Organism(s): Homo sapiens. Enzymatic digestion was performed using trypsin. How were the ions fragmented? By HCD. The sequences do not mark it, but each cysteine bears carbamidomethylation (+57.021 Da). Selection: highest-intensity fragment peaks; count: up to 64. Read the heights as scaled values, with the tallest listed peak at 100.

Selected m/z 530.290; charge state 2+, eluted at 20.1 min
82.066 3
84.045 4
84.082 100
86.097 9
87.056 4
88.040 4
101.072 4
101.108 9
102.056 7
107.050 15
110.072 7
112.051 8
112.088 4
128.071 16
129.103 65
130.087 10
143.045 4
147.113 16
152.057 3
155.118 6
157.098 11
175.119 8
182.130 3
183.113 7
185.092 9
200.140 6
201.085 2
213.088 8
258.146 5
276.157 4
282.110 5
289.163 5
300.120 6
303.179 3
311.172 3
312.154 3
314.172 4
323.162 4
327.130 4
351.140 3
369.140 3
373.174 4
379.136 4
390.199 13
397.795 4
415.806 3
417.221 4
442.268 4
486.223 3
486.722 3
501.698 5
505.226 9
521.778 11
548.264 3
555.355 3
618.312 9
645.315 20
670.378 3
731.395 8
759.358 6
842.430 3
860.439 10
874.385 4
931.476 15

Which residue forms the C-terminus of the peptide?
Lysine (K)

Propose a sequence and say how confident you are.
KAELLDNEK (0.90)

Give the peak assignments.
y1: 147.11
y2: 276.16
y3: 390.20
y4: 505.23
y5: 618.31
y6: 731.40
y7: 860.44
y8: 931.48
b2: 200.14
b4: 442.27
b5: 555.36
b6: 670.38
y1-H2O: 129.10
y1-NH3: 130.09
y2-H2O: 258.15
y3-NH3: 373.17
y7-H2O: 842.43
b2-H2O: 182.13
b2-NH3: 183.11
b3-H2O: 311.17
b3-NH3: 312.15
a1: 101.11
precursor-NH3^2+: 521.78
internal AEL: 314.17
imm E-H2O: 84.05
imm K-NH3: 84.08
imm L/I: 86.10
imm N: 87.06
imm D: 88.04
imm E: 102.06